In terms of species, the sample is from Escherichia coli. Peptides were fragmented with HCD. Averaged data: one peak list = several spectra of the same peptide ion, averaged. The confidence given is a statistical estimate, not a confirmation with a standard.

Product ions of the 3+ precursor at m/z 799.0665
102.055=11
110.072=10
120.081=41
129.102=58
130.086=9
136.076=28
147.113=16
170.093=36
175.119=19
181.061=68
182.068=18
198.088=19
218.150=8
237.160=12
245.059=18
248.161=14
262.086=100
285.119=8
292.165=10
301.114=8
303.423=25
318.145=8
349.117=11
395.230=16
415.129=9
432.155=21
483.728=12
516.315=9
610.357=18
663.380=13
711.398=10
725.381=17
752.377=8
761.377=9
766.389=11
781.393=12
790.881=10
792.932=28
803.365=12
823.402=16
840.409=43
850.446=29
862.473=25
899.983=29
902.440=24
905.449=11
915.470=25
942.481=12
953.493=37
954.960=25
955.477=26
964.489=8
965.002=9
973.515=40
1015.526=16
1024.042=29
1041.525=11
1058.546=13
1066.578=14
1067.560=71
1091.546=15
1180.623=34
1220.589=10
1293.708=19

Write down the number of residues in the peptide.
20 amino acid residues.

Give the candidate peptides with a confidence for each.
{"NM[Oxidation]STFVDYKINLIDDSKFTK": "99%"}

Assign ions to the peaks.
147.113	y1
248.161	y2
395.230	y3
610.357	y5
725.381	y6
840.409	y7
953.493	y8
1066.578	y9
1180.623	y10
1293.708	y11
711.398	y12^2
792.932	y13^2
850.446	y14^2
899.983	y15^2
973.515	y16^2
1024.042	y17^2
1067.560	y18^2
262.086	b2
349.117	b3
129.102	y1-18
130.086	y1-17
965.002	y16-17^2
1015.526	y17-17^2
1058.546	y18-18^2
198.088	b2-64
245.059	b2-17
285.119	b3-64
432.155	b4-18
292.165	internal YK
120.081	immonium F
136.076	immonium Y

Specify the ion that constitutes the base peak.
The ion b2 gives the peak at m/z 262.086; it corresponds to the first 2 residues (NM), charge 1+.

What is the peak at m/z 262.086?
The identity of the m/z 262.086 peak is b2: the first 2 residues (NM), charge 1+.